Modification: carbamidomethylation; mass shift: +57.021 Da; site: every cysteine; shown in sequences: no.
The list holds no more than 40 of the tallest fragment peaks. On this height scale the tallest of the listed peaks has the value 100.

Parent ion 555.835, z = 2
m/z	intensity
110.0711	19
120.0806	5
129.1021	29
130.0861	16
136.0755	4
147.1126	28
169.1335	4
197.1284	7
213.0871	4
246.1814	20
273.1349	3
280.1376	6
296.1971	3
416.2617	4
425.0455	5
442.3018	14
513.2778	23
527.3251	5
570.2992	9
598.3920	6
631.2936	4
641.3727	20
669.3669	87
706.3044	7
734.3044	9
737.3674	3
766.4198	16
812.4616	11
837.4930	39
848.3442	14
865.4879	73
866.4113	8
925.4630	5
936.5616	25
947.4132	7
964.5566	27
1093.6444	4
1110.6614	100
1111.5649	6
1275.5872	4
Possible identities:
1. RIQN[+0.9840]GVPVVK, probability 95%
Molecular formula: C49H87N15O14
Monoisotopic mass: 1109.6557 Da
Bond coverage: 6 of 9
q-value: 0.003
Precursor neutral mass: 1109.655 Da
Order taken from the database: R1-N4
Peak labels: {"y(1)-H2O": 129.1021, "y(1)-NH3": 130.0861, "y(1)": 147.1126, "internal-VP-CO": 169.1335, "internal-VP": 197.1284, "y(2)": 246.1814, "internal-VPV": 296.1971, "y(4)": 442.3018, "b(4)": 513.2778, "b(5)": 570.2992, "y(6)": 598.3920, "a(6)": 641.3727, "b(6)": 669.3669, "b(7)": 766.4198, "a(8)": 837.4930, "b(8)": 865.4879, "a(9)": 936.5616, "b(9)": 964.5566, "parent": 1110.6614}

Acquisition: Protein cleavage by trypsin. Acquired on Orbitrap Exploris 480.